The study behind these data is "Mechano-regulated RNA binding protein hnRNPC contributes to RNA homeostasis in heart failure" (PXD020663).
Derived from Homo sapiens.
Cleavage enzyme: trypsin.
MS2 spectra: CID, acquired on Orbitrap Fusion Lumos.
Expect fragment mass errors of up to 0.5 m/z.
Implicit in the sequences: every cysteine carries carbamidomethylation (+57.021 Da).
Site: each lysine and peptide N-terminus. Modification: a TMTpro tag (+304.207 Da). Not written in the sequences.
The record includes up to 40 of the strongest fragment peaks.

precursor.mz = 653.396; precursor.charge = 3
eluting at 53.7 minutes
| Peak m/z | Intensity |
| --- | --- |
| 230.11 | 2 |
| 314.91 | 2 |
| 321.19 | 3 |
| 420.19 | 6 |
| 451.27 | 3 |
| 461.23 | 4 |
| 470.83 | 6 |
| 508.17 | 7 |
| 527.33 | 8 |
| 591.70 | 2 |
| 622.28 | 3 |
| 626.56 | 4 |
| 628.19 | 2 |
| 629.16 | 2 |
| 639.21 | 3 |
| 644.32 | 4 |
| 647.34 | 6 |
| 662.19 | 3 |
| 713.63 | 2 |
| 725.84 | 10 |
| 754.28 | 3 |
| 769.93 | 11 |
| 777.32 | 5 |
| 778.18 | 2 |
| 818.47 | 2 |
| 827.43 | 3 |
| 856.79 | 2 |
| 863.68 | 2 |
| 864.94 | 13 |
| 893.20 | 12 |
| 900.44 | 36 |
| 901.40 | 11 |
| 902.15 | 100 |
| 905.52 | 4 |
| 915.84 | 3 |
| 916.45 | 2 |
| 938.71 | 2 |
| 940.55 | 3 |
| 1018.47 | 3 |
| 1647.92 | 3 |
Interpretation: DLENEIKGK (confidence 99%)
Modified residues: only the fixed ones
Monoisotopic mass: 1957.1666 Da
Bond coverage: 8 of 8
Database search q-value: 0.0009
Taxon: Homo sapiens
Measured neutral mass: 1957.166 Da
Residues whose order the peaks leave open: none
Peak identities: y1 +K (451.27), y2 +G (508.17), y3 +K (940.55), y3²⁺ (470.83), y4²⁺ +I (527.33), y5²⁺ +E (591.70), y7²⁺ +EN (713.63), y8²⁺ +L (769.93), b1 +D (420.19), b3 +LE (662.19), b5 +NE (905.52), b6 +I (1018.47), b7²⁺ +K (725.84), b8²⁺ +G (754.28), b3-H2O (644.32)